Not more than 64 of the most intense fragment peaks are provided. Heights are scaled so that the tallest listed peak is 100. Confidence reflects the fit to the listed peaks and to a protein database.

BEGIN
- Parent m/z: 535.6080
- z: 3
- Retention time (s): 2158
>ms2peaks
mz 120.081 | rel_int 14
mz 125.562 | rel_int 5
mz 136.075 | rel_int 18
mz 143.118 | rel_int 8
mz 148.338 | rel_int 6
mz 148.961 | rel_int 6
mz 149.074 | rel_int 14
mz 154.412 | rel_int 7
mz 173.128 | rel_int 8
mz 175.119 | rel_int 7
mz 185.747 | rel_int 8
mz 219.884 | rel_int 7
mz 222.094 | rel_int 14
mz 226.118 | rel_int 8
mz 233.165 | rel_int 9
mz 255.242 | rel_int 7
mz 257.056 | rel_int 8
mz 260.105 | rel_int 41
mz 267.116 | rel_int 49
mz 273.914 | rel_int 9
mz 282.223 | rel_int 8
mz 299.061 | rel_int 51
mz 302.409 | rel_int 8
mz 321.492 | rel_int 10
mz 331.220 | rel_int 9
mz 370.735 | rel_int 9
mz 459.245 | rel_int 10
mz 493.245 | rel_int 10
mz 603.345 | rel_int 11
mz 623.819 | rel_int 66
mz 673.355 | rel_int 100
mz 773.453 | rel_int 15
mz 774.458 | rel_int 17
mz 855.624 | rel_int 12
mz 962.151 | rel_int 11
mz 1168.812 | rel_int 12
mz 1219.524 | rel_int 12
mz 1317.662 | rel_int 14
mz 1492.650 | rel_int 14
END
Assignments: 175.119 y1, 331.220 y2, 459.245 y8 2+, 623.819 y11 2+, 673.355 y12 2+, 260.105 b2
ID: MQVTVETGEGLERR
Match confidence: 90%
Calculated mass: 1603.7988 Da | Intensity explained: 36% | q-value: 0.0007 | Protein match: Trigger factor (tig, A0A2K8UC42) | Residues: 1-14 | Residues whose order the peaks leave open: M1-Q2, T4-E6, T7-E12

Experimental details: The specimen is from Candidatus Thiodictyon syntrophicum str. Cad16. Sample conditions: strain: Cad16T; genome: GCA_002813775.1; material: cells from in situ dialysis bag culture; medium: autotrophic Pfennig's medium II; setting: Lake Cadagno chemocline, in situ. The protease used was trypsin. Peptides were fragmented with HCD and the spectra were recorded on Q Exactive.